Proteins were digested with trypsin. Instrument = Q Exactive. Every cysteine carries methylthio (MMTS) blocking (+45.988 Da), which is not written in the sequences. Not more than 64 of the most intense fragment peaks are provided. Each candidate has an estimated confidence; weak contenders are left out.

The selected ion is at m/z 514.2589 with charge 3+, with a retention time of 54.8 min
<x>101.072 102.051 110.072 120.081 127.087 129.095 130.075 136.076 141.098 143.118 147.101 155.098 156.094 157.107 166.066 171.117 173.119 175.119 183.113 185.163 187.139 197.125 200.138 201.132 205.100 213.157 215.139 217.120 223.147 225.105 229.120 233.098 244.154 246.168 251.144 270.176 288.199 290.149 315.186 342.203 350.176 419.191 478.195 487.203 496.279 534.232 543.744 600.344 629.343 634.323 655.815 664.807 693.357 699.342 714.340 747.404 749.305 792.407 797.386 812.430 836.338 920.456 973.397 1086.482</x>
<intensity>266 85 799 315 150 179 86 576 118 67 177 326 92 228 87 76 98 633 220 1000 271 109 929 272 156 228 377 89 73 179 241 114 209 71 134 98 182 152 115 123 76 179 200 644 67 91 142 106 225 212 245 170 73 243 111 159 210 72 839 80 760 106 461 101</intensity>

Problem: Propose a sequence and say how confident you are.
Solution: LVELIHSSQDEDR - 99%

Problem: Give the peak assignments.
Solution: imm Q = 101.072 | imm H = 110.072 | y1-H2O = 157.107 | y1 = 175.119 | a2 = 185.163 | b2 = 213.157 | internal VE = 229.120 | y2 = 290.149 | b3 = 342.203 | y3 = 419.191 | y8-H2O^2 = 478.195 | y8^2 = 487.203 | y9^2 = 543.744 | y11^2 = 664.807 | y12^2 = 714.340 | y6 = 749.305 | y7 = 836.338 | y8 = 973.397 | y9 = 1086.482

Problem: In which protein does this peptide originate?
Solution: Protein phosphatase 6 regulatory subunit 2 (PPP6R2, A0A8V0XL34), residues 195 to 207.

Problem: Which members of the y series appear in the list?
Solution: y1, y2, y3, y6, y7, y8, y9, y11 and y12.

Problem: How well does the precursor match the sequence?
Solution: The computed m/z is 514.2582; the error is therefore +1.3 ppm.

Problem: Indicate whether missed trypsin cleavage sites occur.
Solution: No missed sites.